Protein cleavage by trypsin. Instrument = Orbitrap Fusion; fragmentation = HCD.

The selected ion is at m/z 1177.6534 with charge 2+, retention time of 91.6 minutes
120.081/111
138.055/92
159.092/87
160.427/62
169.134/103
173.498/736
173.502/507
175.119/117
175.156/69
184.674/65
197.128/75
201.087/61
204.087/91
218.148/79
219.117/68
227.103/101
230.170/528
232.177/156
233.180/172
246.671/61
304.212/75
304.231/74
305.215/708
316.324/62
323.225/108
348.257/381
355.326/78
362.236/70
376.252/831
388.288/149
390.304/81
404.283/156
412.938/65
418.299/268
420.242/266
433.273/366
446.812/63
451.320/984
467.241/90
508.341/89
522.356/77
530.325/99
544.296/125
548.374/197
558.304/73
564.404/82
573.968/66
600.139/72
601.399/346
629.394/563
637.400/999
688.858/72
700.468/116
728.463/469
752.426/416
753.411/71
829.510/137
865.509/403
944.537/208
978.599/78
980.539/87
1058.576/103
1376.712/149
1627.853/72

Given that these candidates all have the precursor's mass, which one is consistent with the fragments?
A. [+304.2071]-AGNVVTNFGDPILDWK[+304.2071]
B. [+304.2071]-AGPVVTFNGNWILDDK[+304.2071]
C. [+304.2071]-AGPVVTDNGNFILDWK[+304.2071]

It is C, [+304.2071]-AGPVVTDNGNFILDWK[+304.2071].

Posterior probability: 99%
Peaks accounted for: y2+ 637.400; y1+ 451.320; b1+ 376.252; whole tag 305.215; b4+ 629.394; b5+ 728.463; y3+ 752.426; y4+ 865.509; a1+ 348.257; b2+ 433.273; a4+ 601.399; b7+ 944.537; b11+ 1376.712; b6+ 829.510; a5+ 700.468; F immonium 120.081; int. PV-CO 169.134; b8+ 1058.576; b3+ 530.325; W immonium 159.092; y5+ 978.599; int. PV 197.128